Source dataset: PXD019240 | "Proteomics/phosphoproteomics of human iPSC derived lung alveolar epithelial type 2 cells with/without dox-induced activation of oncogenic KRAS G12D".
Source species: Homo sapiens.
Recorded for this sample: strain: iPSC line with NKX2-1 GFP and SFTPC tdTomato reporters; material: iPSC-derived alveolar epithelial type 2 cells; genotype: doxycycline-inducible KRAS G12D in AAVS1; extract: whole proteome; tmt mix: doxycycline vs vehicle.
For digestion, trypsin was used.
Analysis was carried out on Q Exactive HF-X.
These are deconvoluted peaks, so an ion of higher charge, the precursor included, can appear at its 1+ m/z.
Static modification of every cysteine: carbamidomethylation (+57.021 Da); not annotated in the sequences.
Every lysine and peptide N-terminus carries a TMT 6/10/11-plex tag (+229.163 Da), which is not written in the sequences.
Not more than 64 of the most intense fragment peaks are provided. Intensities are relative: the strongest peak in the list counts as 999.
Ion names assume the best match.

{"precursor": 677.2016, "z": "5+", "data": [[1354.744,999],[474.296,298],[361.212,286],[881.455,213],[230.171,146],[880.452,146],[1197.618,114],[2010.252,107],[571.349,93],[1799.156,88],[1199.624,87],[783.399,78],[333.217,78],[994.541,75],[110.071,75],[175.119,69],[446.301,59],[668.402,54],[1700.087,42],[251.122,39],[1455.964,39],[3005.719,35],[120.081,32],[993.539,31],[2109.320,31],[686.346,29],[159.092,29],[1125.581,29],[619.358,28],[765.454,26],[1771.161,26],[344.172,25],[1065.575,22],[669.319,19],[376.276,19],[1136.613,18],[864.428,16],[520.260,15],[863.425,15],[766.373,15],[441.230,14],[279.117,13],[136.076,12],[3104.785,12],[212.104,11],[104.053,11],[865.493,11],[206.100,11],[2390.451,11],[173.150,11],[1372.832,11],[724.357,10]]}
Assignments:
175.119: y1
619.358: y5
865.493: y7
994.541: y8
1065.575: y9
1136.613: y10
1455.964: b7
1700.087: b9
1799.156: b10
2010.252: b12
2109.320: b13
1771.161: a10
212.104: int PN
110.071: imm. H
120.081: imm. F
230.171: tag ion
Best hit: KLNVNAKPFVPNVHAAEFVPSFLR, probable, 90%
Elemental formula: C151[13C]12H256N37[15N]3O37
Intensity explained: 22%
Cleavages seen: 11 of 23
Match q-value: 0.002
From protein: Eukaryotic peptide chain release factor GTP-binding subunit ERF3B (GSPT2, Q8IYD1)
Order taken from the database: K1-K7, P8-F9, P11-N12, F18-V19, P20-L23